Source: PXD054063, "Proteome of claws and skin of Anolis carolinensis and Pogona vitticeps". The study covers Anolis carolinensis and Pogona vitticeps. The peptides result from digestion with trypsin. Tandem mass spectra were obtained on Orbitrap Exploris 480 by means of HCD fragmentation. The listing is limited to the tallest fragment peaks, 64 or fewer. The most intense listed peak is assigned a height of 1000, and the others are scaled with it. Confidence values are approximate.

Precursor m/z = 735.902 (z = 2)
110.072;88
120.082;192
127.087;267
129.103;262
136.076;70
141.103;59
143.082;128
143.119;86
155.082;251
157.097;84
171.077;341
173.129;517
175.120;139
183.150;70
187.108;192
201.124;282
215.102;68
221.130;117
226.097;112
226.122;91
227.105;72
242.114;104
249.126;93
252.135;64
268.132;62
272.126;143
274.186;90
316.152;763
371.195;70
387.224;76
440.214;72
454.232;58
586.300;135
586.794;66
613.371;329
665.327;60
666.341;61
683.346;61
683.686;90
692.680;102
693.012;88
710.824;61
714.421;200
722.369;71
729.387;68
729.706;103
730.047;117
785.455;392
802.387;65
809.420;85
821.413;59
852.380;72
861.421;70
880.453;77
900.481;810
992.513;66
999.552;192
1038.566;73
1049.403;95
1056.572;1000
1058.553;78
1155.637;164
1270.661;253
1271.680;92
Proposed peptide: SIDVGVDATPLEVR
Probability: 0.90
Close rivals: none close
Modified residues: none | Molecular formula: C63H107N17O23 | Calculated monoisotopic mass: 1469.7726 Da | Explained intensity: 59% | Bonds covered: 10 of 13 | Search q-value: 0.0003 | Organism: Pogona vitticeps
Interpreted peaks: 129.10 -> internal-VG-CO, 157.10 -> internal-VG, 173.13 -> a2, 175.12 -> y1, 187.11 -> internal-DV-CO, 201.12 -> b2, 215.10 -> internal-DV, 272.13 -> internal-DVG, 274.19 -> y2, 316.15 -> b3, 371.20 -> internal-DVGV, 454.23 -> b5-H2O, 613.37 -> y5, 714.42 -> y6, 785.46 -> y7, 900.48 -> y8, 999.55 -> y9, 1038.57 -> y10-H2O, 1056.57 -> y10, 1155.64 -> y11, 1270.66 -> y12